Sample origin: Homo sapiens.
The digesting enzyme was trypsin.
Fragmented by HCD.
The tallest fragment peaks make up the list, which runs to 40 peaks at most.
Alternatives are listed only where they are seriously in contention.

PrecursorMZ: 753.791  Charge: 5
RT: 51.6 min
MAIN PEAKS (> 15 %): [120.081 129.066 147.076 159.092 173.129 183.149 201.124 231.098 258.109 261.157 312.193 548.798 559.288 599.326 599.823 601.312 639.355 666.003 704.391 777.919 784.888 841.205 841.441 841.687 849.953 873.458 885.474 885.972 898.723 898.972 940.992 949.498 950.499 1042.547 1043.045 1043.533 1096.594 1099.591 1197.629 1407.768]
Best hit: SSTEAEGSKERGLVHIWQAGSFPITPERLPGWGGK, probability 90%
Modifications: none
Formula: C168H258N48O51
Calculated mass: 3763.9071 Da
Cleavages seen: 11 of 34
Taxon: Homo sapiens
Measured neutral mass: 3763.919 Da
Interpreted peaks: 704.391: y13²⁺, 841.441: b16²⁺, 885.972: y17²⁺ M+1, 1096.594: y10, 885.474: y17²⁺, 849.953: y16²⁺, 1043.045: y19²⁺ M+1, 159.092: imm W, 784.888: b15²⁺, 548.798: y10²⁺, 1042.547: y19²⁺, 666.003: b18³⁺, 601.312: y6, 940.992: y18-NH3²⁺, 120.081: imm F, 1197.629: y11, 1407.768: y13, 599.823: y11²⁺ M+1, 599.326: y11²⁺, 147.076: a2, 312.193: PIT internal, 261.157: y3, 777.919: y14²⁺, 129.066: AG internal, 258.109: b3-H2O, 949.498: y18²⁺, 231.098: TE internal